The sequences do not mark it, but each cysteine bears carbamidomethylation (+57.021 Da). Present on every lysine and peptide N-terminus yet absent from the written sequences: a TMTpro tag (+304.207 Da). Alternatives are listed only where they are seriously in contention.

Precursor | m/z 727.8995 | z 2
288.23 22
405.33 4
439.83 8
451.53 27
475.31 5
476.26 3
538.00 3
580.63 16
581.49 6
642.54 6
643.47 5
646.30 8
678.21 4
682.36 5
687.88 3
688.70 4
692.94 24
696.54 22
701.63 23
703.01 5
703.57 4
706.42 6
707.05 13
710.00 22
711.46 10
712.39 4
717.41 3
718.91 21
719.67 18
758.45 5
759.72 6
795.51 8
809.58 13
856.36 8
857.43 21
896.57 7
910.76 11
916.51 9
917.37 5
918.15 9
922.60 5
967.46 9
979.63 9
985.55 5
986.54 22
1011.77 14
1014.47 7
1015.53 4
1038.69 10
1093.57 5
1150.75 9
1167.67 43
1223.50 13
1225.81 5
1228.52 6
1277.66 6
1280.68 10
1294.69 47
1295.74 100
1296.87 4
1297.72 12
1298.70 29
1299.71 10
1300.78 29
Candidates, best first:
* GNGYISAAELR | firm
Mods: only the fixed ones | Monoisotopic mass: 1453.7850 Da | Explained intensity: 24% | Backbone bonds with an ion: 10 of 10 | Termini: one end was not made by the enzyme
Explained peaks:
288.23 22 y2
405.33 4 ?
439.83 8 ?
451.53 27 ?
475.31 5 ?
476.26 3 ?
538.00 3 ?
580.63 16 ?
581.49 6 ?
642.54 6 ?
643.47 5 ?
646.30 8 y6
678.21 4 ?
682.36 5 ?
687.88 3 ?
688.70 4 ?
692.94 24 ?
696.54 22 b4
701.63 23 ?
703.01 5 ?
703.57 4 ?
706.42 6 ?
707.05 13 ?
710.00 22 ?
711.46 10 ?
712.39 4 ?
717.41 3 ?
718.91 21 p-H2O^2
719.67 18 ?
758.45 5 ?
759.72 6 y7
795.51 8 ?
809.58 13 b5
856.36 8 ?
857.43 21 ?
896.57 7 b6
910.76 11 ?
916.51 9 ?
917.37 5 ?
918.15 9 ?
922.60 5 y8
967.46 9 b7
979.63 9 y9
985.55 5 ?
986.54 22 ?
1011.77 14 ?
1014.47 7 ?
1015.53 4 ?
1038.69 10 b8
1093.57 5 y10
1150.75 9 b9-NH3
1167.67 43 b9
1223.50 13 ?
1225.81 5 ?
1228.52 6 ?
1277.66 6 ?
1280.68 10 b10
1294.69 47 ?
1295.74 100 ?
1296.87 4 ?
1297.72 12 ?
1298.70 29 ?
1299.71 10 ?
1300.78 29 ?

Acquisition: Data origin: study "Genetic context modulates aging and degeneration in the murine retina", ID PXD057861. Species sampled: Mus musculus. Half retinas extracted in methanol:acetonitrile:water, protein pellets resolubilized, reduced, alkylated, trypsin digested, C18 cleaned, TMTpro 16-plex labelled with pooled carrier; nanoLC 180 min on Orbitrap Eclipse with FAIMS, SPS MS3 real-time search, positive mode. Peptides were generated by digestion with trypsin. Peptides were fragmented with CID and the spectra were recorded on Orbitrap Eclipse. Fragments were measured at unit resolution, so match them within 0.5 m/z.